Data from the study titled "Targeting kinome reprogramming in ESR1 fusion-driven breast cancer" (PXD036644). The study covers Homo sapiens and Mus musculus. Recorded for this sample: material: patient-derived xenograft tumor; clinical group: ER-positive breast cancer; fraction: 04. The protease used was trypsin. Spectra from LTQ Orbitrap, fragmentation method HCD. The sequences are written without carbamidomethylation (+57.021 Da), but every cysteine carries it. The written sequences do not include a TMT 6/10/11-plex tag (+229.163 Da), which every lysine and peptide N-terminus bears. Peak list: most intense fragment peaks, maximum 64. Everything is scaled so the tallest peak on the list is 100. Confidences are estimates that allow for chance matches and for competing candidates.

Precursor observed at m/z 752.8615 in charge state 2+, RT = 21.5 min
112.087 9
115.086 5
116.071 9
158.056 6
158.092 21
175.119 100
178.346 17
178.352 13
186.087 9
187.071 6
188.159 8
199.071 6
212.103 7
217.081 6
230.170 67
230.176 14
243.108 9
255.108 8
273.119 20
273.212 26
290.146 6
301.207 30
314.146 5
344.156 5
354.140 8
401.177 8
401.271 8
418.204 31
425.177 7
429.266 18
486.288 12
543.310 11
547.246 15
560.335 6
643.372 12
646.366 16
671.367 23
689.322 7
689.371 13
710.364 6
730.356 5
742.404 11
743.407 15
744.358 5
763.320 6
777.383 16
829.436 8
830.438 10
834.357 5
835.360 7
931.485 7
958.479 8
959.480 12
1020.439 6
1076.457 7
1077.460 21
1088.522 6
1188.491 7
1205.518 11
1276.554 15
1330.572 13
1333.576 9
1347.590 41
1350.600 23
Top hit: AQGGQASEEGADR [confident]
PTMs: only the fixed ones | Monoisotopic mass: 1503.7117 Da | Precursor error: -2.1 ppm | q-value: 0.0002 | Source protein: Cell growth-regulating nucleolar protein (Lyar, Q08288) | Position in protein: 247-259 | Taxon: Mus musculus | Precursor neutral mass: 1503.708 Da | Order not shown by the fragments: G10-A11
Ions assigned:
  175.119 y1
  290.146 y2
  418.204 y4
  547.246 y5
  763.320 y7
  834.357 y8
  1076.457 y11
  301.207 b1
  429.266 b2
  486.288 b3
  543.310 b4
  671.367 b5
  742.404 b6
  829.436 b7
  958.479 b8
  158.092 y1-NH3
  273.119 y2-NH3
  344.156 y3-NH3
  401.177 y4-NH3
  273.212 a1
  401.271 a2
  643.372 a5
  186.087 QG internal
  187.071 EG internal
  199.071 SE-H2O internal
  217.081 SE internal
  243.108 QGG internal
  314.146 GGQA internal
  112.087 R-NH3 immonium
  230.170 intact tag